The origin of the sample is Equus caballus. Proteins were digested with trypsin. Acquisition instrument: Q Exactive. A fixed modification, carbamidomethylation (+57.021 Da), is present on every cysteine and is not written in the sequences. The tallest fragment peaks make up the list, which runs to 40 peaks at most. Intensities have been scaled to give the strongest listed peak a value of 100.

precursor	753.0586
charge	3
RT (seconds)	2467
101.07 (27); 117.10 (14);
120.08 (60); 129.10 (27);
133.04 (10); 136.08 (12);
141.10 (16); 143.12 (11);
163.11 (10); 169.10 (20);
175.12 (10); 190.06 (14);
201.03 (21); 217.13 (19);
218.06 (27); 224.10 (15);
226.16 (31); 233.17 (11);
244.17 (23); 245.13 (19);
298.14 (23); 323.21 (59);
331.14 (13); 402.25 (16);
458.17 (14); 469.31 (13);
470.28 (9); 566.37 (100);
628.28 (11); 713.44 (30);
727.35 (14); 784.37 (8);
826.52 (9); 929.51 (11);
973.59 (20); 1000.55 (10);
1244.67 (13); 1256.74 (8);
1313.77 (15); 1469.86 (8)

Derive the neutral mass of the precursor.
The value is 2256.154 Da, the product of (m/z − 1.00728) and 3.

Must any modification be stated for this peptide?
None.

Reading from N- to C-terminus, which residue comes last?
Lysine (K)

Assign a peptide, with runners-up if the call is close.
GCPAECLGVGPSVFIFPPKPK
Certainty: confident

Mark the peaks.
120.08 = Imm-F | 129.10 = y1-H2O | 133.04 = Imm-C(cam) | 141.10 = internal PA-CO | 169.10 = internal PA | 190.06 = a2 | 217.13 = internal FP-CO | 218.06 = b2 | 226.16 = y2-H2O | 244.17 = y2 | 245.13 = internal FP | 298.14 = internal PAE | 323.21 = internal PPK | 331.14 = internal CLG | 458.17 = internal CPAE | 469.31 = y4 | 470.28 = internal FPPK | 566.37 = y5 | 628.28 = internal PAECLG | 713.44 = y6 | 826.52 = y7 | 973.59 = y8 | 1256.74 = y11 | 1313.77 = y12 | 1469.86 = y14

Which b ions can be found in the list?
b2.

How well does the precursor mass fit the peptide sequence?
The m/z calculates to 753.0551, so the error is +4.6 ppm.